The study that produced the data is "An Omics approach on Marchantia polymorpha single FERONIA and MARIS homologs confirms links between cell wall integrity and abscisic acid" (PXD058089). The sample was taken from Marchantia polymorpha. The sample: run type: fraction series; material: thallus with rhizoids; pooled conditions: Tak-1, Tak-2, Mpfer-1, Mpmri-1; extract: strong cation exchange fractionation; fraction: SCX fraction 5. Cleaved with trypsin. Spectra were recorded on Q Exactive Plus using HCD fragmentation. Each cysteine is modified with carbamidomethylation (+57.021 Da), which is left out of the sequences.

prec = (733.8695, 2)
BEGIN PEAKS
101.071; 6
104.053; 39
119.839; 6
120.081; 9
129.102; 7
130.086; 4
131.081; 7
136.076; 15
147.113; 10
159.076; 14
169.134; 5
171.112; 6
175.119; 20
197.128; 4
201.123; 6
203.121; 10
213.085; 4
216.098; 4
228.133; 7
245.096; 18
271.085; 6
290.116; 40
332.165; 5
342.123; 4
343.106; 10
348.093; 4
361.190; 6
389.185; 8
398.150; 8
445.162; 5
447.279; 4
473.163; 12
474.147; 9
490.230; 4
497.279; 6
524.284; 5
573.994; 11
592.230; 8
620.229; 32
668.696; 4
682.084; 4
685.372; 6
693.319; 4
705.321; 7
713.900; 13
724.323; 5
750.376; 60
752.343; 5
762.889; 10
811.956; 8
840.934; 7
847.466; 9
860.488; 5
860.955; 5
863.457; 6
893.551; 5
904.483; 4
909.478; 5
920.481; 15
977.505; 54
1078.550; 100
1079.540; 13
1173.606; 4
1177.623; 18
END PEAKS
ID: SAMVTGGLPESYVR
P(correct): 99%
Runners-up: none found
PTMs: none; Monoisotopic mass: 1465.7235 Da; Error: +0.6 ppm; Intensity explained: 57%; Backbone bonds with an ion: 9 of 13; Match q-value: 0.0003; From protein: Folylpolyglutamate synthase (Mp_5g23700, A0AAF6BLK3); Precursor neutral mass: 1465.724 Da; Order not fixed by the main ion series: S1-A2, P9-E10, S11-V13
Fragment matches: 1078.55 [y10], 750.38 [y6], 977.51 [y9], 290.12 [b3], 104.05 [imm. M], 175.12 [y1], 1177.62 [y11], 920.48 [y8], 136.08 [imm. Y], 159.08 [b2], 389.19 [b4], 228.13 [internal GGL], 131.08 [a2], 171.11 [internal GL], 863.46 [y7], 201.12 [internal VT], 361.19 [a4], 332.17 [internal MVT], 524.28 [y4], 216.10 [internal TGG], 490.23 [b5]